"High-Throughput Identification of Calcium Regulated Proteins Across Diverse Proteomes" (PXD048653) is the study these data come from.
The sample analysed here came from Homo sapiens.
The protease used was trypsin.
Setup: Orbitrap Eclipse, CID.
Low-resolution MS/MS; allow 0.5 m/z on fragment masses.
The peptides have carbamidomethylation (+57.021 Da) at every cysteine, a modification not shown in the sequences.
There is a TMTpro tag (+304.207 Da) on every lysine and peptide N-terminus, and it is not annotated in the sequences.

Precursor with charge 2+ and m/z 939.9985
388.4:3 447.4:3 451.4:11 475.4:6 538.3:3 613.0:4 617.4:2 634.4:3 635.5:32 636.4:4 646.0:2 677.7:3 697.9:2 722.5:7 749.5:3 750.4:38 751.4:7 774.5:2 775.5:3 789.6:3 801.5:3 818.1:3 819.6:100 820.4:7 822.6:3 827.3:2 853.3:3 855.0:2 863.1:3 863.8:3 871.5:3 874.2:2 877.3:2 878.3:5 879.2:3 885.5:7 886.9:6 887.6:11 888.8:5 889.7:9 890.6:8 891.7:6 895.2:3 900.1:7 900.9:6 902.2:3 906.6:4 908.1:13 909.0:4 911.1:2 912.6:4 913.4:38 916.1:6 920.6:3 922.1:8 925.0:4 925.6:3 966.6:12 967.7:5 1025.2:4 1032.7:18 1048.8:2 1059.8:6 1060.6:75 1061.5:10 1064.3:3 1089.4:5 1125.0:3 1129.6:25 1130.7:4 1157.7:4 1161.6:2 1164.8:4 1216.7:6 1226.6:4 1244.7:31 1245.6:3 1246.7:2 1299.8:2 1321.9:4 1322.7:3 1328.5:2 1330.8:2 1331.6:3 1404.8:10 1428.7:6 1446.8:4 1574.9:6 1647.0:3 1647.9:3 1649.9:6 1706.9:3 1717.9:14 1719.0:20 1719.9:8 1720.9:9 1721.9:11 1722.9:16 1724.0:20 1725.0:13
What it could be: {"GICDYFPSPSK": "confident, 99%"}
PTMs: only the fixed ones
Elemental formula: C73[13C]14H133N15[15N]4O24S
Monoisotopic mass: 1877.9843 Da
Bonds covered: 9 of 10
Organism: Homo sapiens
Residues whose order the peaks leave open: G1-I2
Assigned peaks: 447.4 = a2, 451.4 = y1, 475.4 = b2, 538.3 = y2, 635.5 = y3, 636.4 = y3 iso1, 750.4 = b4, 751.4 = b4 iso1, 801.5 = y5-H2O, 819.6 = y5, 820.4 = y5 iso1, 885.5 = a5, 913.4 = b5, 966.6 = y6, 967.7 = y6 iso1, 1032.7 = a6, 1060.6 = b6, 1061.5 = b6 iso1, 1129.6 = y7, 1130.7 = y7 iso1, 1157.7 = b7, 1216.7 = a8, 1244.7 = y8, 1245.6 = y8 iso1, 1404.8 = y9, 1428.7 = b10